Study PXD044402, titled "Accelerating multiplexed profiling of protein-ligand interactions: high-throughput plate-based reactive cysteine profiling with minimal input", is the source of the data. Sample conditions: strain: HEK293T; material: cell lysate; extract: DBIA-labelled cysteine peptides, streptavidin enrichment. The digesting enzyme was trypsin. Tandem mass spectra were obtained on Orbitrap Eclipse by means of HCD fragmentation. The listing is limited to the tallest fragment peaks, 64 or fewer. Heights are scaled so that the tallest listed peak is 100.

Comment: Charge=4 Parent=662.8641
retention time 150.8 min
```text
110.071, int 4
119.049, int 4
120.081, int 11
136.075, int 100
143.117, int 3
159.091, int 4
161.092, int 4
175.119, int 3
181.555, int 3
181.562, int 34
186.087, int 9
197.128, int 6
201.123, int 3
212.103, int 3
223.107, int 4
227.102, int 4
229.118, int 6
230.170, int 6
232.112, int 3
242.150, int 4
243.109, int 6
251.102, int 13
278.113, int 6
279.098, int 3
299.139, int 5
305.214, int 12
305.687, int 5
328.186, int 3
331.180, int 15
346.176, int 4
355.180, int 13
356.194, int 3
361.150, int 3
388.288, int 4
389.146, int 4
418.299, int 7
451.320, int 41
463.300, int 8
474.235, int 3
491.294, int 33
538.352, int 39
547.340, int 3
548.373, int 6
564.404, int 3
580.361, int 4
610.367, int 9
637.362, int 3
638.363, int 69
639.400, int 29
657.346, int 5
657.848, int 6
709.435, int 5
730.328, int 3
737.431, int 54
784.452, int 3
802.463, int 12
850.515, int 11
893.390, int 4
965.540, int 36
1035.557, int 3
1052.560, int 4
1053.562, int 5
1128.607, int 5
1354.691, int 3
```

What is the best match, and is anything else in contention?
[TMTpro]-WFVLDYNAGLLSYYTSK[TMTpro]
Probability: 98%

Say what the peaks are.
y1 451.320
y2 538.352
y3 639.400
y4 802.463
y6 1052.560
b1 491.294
b2 638.363
b3 737.431
b4 850.515
b5 965.540
b6 1128.607
y4-H2O 784.452
a1 463.300
a2 610.367
a3 709.435
int NA 186.087
int LS 201.123
int SY-CO 223.107
int LD 229.118
int AGL 242.150
int NAG 243.109
int SY 251.102
int YN 278.113
int DY 279.098
int VLD 328.186
int NAGL 356.194
immonium F 120.081
immonium Y 136.075
immonium W 159.091
cleaved tag 305.214
y6 iso1 1053.562

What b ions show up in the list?
b1, b2, b3, b4, b5 and b6.

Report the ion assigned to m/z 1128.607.
The peak at m/z 1128.607 comes from b6, that is, the first 6 residues (WFVLDY), charge 1+.

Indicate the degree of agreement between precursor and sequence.
The m/z should be 662.8619 in theory, so the error is +3.4 ppm.